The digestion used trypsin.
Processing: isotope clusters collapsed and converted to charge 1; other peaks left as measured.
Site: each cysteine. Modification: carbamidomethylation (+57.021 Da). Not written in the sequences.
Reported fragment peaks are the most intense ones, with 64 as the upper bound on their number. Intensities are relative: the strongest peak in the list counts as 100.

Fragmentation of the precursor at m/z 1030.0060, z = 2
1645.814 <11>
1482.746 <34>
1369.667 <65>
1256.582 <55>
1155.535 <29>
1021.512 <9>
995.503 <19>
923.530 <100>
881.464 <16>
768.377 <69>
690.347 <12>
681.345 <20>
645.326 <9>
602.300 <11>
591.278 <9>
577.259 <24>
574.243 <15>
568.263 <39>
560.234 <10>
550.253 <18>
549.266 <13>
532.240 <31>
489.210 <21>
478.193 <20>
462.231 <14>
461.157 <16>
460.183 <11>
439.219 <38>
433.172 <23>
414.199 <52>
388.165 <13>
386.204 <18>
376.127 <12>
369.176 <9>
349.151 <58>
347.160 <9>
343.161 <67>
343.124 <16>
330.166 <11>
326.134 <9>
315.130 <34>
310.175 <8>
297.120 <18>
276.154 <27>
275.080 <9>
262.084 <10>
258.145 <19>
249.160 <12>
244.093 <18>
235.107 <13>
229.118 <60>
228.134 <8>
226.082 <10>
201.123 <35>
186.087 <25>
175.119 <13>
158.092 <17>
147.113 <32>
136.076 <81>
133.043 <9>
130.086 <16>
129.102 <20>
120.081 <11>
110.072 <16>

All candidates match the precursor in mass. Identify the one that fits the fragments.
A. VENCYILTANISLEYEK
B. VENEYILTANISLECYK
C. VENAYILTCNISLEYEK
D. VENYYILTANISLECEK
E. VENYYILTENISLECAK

Final answer: C, VENAYILTCNISLEYEK. How many b and y ions match? 10 for A, 5 for B, 18 for C, 4 for D and 3 for E.

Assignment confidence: 99%
Identified fragments: y1 (147.113), y2 (276.154), y3 (439.219), y4 (568.263), y5 (681.345), y6 (768.377), y7 (881.464), y8 (995.503), y9 (1155.535), y10 (1256.582), y11 (1369.667), y12 (1482.746), y13 (1645.814), b2 (229.118), b3 (343.161), b4 (414.199), b5 (577.259), b6 (690.347), y1-H2O (129.102), y1-NH3 (130.086), y2-H2O (258.145), y4-H2O (550.253), b3-NH3 (326.134), b5-NH3 (560.234), a2 (201.123), a4 (386.204), a5 (549.266), NA-CO internal (158.092), NA internal (186.087), EN-H2O internal (226.082), NI internal (228.134), AY internal (235.107), EN internal (244.093), TC internal (262.084), CN internal (275.080), ENA-H2O internal (297.120), ENA internal (315.130), SLE internal (330.166), NAY internal (349.151), TCN internal (376.127), CNI internal (388.165), ENAY internal (478.193), LTCN internal (489.210), immonium C(cam) (133.043), immonium Y (136.076)